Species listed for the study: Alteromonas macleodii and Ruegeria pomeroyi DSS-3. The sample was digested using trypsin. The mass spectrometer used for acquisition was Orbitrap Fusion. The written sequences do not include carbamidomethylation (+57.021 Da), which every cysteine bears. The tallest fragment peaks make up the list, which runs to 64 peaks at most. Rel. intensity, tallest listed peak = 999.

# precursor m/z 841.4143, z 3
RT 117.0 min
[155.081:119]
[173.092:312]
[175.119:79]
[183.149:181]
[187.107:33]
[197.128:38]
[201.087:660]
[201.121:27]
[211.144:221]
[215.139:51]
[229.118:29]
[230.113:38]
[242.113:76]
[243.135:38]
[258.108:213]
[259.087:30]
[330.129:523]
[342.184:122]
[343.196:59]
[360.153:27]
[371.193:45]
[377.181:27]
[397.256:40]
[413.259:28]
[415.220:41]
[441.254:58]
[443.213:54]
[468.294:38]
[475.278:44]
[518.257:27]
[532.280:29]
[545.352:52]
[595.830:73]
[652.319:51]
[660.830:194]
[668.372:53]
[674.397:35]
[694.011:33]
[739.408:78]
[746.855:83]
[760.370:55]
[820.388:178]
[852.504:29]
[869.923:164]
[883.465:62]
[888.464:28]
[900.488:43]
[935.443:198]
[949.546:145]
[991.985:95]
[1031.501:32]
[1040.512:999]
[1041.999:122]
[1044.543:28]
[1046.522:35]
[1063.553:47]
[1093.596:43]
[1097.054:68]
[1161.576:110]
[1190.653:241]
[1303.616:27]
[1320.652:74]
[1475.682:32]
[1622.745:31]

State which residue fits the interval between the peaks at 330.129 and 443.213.
Gap: 113.084 | Match: leucine or isoleucine (L/I) | Residue mass: 113.084

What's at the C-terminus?
R (arginine).

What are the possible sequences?
AEELPLMVFGDQEYPEETRLR (near certain, 99%)

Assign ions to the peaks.
a2 (173.092), y1 (175.119), int LP-CO (183.149), b2 (201.087), int LP (211.144), int EL-CO (215.139), int EL (243.135), b3 (330.129), int PLM (342.184), a4 (415.220), int PLMV (441.254), b4 (443.213), y8++ (532.280), y4 (545.352), y10-NH3++ (652.319), y10++ (660.830), y5 (674.397), y12++ (746.855), y13++ (820.388), y14++ (869.923), b8 (883.465), y7 (900.488), y15++ (935.443), y16++ (991.985), y17-H2O++ (1031.501), y17++ (1040.512), y8-NH3 (1046.522), y8 (1063.553), y18++ (1097.054), y19++ (1161.576), y10-NH3 (1303.616), y10 (1320.652), y12-NH3 (1475.682), b14 (1622.745)
Probable co-eluting peptide: AADLFTQFDASYPGSPLAAEAHLK/3 at m/z 840.75, with b3 (258.108), b4 (371.193), y3 (397.256), y4 (468.294), y6 (668.372), y7 (739.408), y9 (949.546), y11 (1093.596), y12 (1190.653)